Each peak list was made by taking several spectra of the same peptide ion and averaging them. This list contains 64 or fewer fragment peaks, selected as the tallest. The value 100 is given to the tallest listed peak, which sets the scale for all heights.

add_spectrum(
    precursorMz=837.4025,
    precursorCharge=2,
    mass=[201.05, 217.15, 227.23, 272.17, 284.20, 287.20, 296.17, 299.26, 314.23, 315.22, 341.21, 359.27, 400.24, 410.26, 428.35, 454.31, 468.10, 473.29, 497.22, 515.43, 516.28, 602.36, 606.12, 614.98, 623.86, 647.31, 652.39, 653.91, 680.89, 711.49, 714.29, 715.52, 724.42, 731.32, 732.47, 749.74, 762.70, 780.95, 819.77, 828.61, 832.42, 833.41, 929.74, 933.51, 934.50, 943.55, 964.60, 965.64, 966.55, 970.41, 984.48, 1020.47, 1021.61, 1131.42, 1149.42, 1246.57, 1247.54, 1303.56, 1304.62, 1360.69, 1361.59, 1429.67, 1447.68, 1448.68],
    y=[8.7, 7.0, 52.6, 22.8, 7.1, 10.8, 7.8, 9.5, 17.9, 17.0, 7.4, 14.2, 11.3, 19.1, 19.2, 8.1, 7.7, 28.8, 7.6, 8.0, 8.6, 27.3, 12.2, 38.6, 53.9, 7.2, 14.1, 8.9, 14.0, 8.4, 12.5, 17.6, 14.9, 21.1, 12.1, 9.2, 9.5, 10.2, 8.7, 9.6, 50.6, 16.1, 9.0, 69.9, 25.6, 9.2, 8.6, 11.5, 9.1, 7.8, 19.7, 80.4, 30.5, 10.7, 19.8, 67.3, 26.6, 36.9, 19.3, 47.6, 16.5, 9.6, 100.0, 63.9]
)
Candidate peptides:
1) ILSGGPESTTEENSPR | confident, 99%
Mods: none
Molecular formula: C68H112N20O29
Theoretical neutral mass: 1672.7904 Da
Share of listed intensity explained: 83%
From protein: GMP synthase [glutamine-hydrolyzing] (guaA, P04079)
Organism: Escherichia coli
Residues whose order the peaks leave open: P15-R16
Explained peaks: 272.17: y2 +PR; 359.27: y3 +S; 473.29: y4 +N; 602.36: y5 +E; 731.32: y6 +E; 832.42: y7 +T; 933.51: y8 +T; 1020.47: y9 +S; 1149.42: y10 +E; 1246.57: y11 +P; 623.86: y11^2; 1303.56: y12 +G; 652.39: y12^2; 1360.69: y13 +G; 680.89: y13^2; 1447.68: y14 +S; 780.95: y15^2 +L; 227.23: b2 +IL; 314.23: b3 +S; 428.35: b5 +GG; 943.55: b10; 341.21: y3-H2O; 714.29: y6-NH3; 614.98: y11-H2O^2; 1429.67: y14-H2O; 715.52: y14-H2O^2; 296.17: b3-H2O; 410.26: b5-H2O; 400.24: a5; 497.22: a6; 724.42: y14^2 or b8-NH3; 828.61: p-H2O^2; 732.47: y6 iso1; 833.41: y7 iso1; 934.50: y8 iso1; 1021.61: y9 iso1; 1247.54: y11 iso1; 1304.62: y12 iso1; 1361.59: y13 iso1; 1448.68: y14 iso1

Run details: Species of origin: Escherichia coli. Dissociation method: HCD. The fragment scans are low resolution (about ±0.5 m/z).